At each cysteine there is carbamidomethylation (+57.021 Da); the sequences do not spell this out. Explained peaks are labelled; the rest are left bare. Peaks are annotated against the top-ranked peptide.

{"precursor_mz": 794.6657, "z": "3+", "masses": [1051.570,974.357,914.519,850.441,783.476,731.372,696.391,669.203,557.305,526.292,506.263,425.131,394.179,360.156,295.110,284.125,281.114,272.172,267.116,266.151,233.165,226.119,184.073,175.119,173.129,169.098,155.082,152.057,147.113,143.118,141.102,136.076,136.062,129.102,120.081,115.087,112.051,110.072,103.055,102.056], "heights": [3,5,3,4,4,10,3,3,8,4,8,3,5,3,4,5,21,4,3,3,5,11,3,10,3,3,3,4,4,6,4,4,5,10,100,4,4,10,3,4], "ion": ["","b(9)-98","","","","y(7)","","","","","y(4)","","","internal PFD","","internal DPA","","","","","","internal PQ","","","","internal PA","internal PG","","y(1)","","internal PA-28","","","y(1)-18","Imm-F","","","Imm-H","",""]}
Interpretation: HFDFADGS(ph)DPADAPQPGAPFDK (low)
Neutral mass: 2380.975 Da

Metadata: Sample from Neurospora crassa. Conditions of this sample: strain: FGSC 2489; genotype: wild type; medium: Vogel's salts, pre-grown on 2% sucrose; treatment: cellobiose; dose: 0.5%; time: 2 minute; extract: IMAC phosphopeptide enrichment. The proteins underwent trypsin digestion. Analysis was carried out on Q Exactive.